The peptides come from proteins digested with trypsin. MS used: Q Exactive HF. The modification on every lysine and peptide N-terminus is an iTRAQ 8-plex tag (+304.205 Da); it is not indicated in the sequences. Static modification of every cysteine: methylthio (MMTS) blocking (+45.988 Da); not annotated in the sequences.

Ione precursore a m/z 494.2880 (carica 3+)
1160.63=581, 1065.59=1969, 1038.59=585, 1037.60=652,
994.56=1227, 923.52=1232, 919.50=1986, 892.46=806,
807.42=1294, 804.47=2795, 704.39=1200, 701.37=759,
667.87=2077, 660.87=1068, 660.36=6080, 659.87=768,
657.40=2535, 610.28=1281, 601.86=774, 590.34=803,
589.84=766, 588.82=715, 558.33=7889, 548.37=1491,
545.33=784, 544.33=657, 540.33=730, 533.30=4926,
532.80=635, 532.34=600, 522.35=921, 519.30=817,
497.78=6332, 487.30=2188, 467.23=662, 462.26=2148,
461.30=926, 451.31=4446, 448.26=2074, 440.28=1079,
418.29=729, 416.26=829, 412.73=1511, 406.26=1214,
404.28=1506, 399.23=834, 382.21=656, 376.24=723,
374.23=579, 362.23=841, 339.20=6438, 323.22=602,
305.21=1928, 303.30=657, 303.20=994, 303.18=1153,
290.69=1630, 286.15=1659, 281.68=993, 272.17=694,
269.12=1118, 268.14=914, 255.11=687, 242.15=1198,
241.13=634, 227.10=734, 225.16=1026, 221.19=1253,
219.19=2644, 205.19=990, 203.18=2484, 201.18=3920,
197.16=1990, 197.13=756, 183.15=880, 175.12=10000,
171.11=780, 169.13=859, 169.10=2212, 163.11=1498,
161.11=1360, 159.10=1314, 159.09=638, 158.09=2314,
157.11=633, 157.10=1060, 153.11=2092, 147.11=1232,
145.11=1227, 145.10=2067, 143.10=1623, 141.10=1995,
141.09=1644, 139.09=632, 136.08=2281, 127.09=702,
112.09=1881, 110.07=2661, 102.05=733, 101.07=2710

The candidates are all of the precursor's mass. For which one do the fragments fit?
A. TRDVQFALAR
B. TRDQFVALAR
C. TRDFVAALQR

TRDFVAALQR, choice C.

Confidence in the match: 0.99
Assigned peaks: 175.12: y1; 558.33: y5; 339.20: b3++; 497.78: b6++; 660.36: b3-NH3; 533.30: b7++; 804.47: y7; 101.07: imm Q; 657.40: y6; 158.09: y1-NH3; 487.30: y4; 462.26: b5++; 919.50: y8; 1065.59: b7; 305.21: tag ion; 112.09: imm R-NH3; 286.15: y2-NH3; 412.73: b4++; 807.42: b4-NH3; 923.52: b5; 994.56: b6; 406.26: b1; 242.15: int LQ; 303.18: y2; 281.68: b2++; 399.23: y3-NH3; 416.26: y3; 590.34: b8++ 13C; 545.33: b2-NH3; 171.11: int VA; 589.84: b8++; 1037.60: a7; 157.11: y1-H2O